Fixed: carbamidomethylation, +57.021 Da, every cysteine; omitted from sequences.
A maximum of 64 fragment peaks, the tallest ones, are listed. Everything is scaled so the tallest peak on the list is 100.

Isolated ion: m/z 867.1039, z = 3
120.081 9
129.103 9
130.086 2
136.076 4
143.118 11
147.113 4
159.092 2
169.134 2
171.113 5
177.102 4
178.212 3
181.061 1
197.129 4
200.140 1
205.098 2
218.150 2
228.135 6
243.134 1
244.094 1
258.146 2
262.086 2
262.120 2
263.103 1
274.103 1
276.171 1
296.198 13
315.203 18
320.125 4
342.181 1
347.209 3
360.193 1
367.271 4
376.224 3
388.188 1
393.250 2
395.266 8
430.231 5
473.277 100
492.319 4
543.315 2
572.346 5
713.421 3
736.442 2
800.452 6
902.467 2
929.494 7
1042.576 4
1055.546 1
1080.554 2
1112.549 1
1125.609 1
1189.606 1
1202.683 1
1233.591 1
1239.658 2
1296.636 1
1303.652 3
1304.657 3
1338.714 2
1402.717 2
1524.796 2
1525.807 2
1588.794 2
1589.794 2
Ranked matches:
#1 GLGFDASSFKWVNM(ox)IESGIIDPAK via the M+1 peak (prob. 90%)
Modifications: oxidation on M14 | Theoretical neutral mass: 2597.2836 Da | Intensity explained: 41% | Bond coverage: 16 of 23 | Precursor neutral mass: 2598.290 Da (M+1 peak)
Marked peaks: 147.113 = y1, 218.150 = y2, 315.203 = y3, 430.231 = y4, 543.315 = y5, 713.421 = y7, 800.452 = y8, 929.494 = y9, 1042.576 = y10, 1189.606 = y11, 1303.652 = y12, 1402.717 = y13, 1588.794 = y14, 1112.549 = y20++, 171.113 = b2, 228.135 = b3, 129.103 = y1-H2O, 130.086 = y1-NH3, 1125.609 = y11-CH4SO, 1239.658 = y12-CH4SO, 1338.714 = y13-CH4SO, 1524.796 = y14-CH4SO, 1080.554 = y20-CH4SO++, 143.118 = a2, 200.140 = a3, 258.146 = int(SGI), 274.103 = int(DAS), 320.125 = int(GFD), 120.081 = imm F, 159.092 = imm W, 1304.657 = y12 iso1, 1525.807 = y14-CH4SO iso1, 1589.794 = y14 iso1

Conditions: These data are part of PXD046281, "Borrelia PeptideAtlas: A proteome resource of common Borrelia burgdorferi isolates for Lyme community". The sample was obtained from Borreliella burgdorferi. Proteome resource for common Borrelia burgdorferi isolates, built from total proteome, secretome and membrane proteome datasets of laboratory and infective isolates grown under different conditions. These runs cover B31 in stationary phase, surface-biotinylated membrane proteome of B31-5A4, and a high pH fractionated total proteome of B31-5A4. Sample conditions: run type: fraction series; strain: B31-5A4; extract: total proteome, high pH reversed-phase fractionation; fraction: fraction 12.